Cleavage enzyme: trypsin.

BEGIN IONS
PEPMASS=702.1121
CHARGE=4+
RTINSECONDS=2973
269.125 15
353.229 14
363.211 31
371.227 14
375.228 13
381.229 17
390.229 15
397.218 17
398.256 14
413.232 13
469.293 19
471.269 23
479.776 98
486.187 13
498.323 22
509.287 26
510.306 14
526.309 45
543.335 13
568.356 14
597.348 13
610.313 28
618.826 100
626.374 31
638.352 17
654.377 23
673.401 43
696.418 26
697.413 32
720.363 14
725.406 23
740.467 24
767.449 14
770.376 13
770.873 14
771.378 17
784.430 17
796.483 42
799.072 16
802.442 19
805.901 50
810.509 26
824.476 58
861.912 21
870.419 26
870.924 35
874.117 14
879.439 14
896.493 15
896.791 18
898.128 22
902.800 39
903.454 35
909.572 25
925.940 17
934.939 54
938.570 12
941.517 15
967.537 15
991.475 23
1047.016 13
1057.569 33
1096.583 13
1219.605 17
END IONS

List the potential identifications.
VAQIRQQIEEATSDYDREKLQER (prob. 99%)

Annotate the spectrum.
673.401 [y5], 802.442 [y6], 479.776 [y7^2+], 618.826 [y9^2+], 770.376 [y12^2+], 805.901 [y13^2+], 870.419 [y14^2+], 934.939 [y15^2+], 991.475 [y16^2+], 902.800 [y22^3+], 568.356 [b5], 696.418 [b6], 824.476 [b7], 784.430 [y6-H2O], 941.517 [y7-NH3], 471.269 [y7-NH3^2+], 1219.605 [y9-NH3], 610.313 [y9-NH3^2+], 861.912 [y14-NH3^2+], 925.940 [y15-H2O^2+], 796.483 [a7], 371.227 [int. EKL], 469.293 [int. AQIR], 526.309 [int. QIRQ], 770.873 [y12^2+ 13C], 771.378 [y12^2+ 13C2], 870.924 [y14^2+ 13C]